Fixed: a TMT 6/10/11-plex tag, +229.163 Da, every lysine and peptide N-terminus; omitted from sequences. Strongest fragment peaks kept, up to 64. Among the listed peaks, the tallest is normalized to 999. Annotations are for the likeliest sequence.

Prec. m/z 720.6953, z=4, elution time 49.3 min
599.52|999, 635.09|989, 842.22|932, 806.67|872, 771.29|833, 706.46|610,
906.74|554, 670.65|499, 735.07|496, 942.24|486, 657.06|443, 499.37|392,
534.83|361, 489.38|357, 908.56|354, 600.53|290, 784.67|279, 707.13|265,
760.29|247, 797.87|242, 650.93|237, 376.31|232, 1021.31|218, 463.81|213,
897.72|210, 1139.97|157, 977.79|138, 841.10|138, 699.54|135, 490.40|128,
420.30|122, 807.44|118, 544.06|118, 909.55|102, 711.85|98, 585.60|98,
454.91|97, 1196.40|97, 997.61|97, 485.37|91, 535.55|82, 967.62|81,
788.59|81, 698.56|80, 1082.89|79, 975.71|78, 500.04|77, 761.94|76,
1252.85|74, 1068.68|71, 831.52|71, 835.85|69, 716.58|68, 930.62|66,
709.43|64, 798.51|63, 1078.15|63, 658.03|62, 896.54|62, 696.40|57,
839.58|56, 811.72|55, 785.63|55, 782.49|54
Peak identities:
mz,ion
376.31,y1
420.30,b5 2+
463.81,b6 2+
489.38,y2
490.40,y2 isotope
499.37,b7 2+
534.83,b8 2+
544.06,y7 2+
599.52,b9 2+
635.09,b10 2+
650.93,b16 3+
657.06,y9 2+
670.65,b11 2+
698.56,y4-H2O or a4
699.54,y4-NH3
706.46,y10 2+
709.43,b4-NH3
716.58,y4
735.07,b12 2+
760.29,b19 3+
761.94,y11-H2O 2+
771.29,y11 2+
784.67,b13 2+
806.67,y12 2+
831.52,y5
839.58,b5
841.10,b14 2+
842.22,y13 2+
897.72,b15 2+ or y14-H2O 2+
906.74,y14 2+
908.56,b6-H2O
909.55,b6-H2O isotope
930.62,y6
942.24,y15 2+
975.71,b16 2+
977.79,y16 2+
997.61,b7
1021.31,y17 2+
1082.89,b18 2+
1139.97,b19 2+
1196.40,b20 2+
1252.85,b21 2+
Putative peptide: RQVLLSAAEAAEVILRVDNIIK, probability 99%
Mods: only the fixed ones
Molecular formula: C123[13C]8H229N33[15N]2O36
Monoisotopic mass: 2878.7374 Da
Backbone bonds with an ion: 17 of 21
From protein: T-complex protein 1 subunit beta (CCT2, P78371)
Observed mass: 2878.752 Da
Stretches of unproven order: R1-L5

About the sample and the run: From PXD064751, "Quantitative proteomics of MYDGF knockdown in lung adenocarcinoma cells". Sample source (organism): Homo sapiens. The proteins had been digested by trypsin. Instrument used: Orbitrap Fusion Lumos. Fragmentation used: CID. Fragment tolerance: 0.5 m/z.